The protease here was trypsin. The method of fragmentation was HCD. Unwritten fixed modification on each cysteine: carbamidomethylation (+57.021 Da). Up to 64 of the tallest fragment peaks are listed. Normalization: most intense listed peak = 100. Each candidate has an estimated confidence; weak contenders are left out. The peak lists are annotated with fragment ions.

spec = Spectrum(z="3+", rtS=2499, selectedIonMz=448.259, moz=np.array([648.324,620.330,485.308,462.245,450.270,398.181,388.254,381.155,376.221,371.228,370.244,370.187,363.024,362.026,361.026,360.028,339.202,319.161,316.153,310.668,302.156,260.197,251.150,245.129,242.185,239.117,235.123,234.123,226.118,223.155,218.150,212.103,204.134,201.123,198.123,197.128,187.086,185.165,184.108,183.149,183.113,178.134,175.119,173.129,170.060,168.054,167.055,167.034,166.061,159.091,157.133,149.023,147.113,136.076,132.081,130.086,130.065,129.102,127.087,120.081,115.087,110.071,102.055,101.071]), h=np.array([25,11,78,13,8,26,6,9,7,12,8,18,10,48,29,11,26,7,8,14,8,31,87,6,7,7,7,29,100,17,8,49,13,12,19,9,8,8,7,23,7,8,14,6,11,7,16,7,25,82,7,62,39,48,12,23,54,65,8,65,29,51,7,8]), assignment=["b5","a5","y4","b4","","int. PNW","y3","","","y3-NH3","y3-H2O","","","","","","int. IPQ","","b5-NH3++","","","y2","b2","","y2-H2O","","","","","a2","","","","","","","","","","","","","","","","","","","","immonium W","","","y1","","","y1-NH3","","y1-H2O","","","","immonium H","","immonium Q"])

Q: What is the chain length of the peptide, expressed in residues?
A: 11 amino acid residues.

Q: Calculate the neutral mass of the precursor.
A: It is 1341.755 Da, since (m/z − 1.00728) × 3 gives that value.

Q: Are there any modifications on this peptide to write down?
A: No, nothing to report.

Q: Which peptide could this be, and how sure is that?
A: LHPNWPIPQLK (0.99)

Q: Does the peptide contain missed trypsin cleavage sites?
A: Zero missed sites.

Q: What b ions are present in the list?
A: b2, b4 and b5.